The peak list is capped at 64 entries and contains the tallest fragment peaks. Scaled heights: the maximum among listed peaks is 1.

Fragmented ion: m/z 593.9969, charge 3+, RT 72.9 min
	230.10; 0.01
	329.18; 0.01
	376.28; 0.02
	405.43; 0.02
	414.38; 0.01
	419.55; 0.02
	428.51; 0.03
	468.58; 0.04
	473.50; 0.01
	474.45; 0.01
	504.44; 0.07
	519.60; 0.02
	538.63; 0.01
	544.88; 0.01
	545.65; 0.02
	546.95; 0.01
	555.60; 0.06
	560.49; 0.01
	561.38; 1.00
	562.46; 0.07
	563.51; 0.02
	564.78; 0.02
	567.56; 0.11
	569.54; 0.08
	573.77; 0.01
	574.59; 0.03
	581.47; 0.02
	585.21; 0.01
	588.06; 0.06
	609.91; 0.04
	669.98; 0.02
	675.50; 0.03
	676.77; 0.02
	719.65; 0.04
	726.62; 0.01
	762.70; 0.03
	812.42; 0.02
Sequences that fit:
1. [TMT6plex]-VVPQRS[Phospho]EIGEK[TMT6plex]: secure, 99%
Mods: a TMT 6/10/11-plex tag on the N-terminus, phosphorylation on S6 and a TMT 6/10/11-plex tag on K11
Monoisotopic mass: 1778.9697 Da
Precursor mass error: -0.5 ppm
Share of listed intensity explained: 61%
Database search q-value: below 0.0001
From protein: Centrosomal protein of 170 kDa (Cep170, Q6A065)
Residues: 657-667
Neutral mass: 1778.969 Da
Fragment assignments:
b2	428.51
b7-H3PO4 2+	504.44
y7-H2O 2+	555.60
precursor-H3PO4 3+	561.38
b8 2+	609.91
y4	675.50

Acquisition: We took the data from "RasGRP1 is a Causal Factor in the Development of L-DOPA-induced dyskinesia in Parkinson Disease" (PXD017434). The analysed material came from Mus musculus. Experimental condition: material: striatum; treatment: L-DOPA; extract: phosphopeptide enrichment (Fe-NTA). The sample was digested using trypsin. Mass spectrometer: Orbitrap Fusion. Fragmentation method: CID. MS2 resolution: low (0.5 m/z tolerance).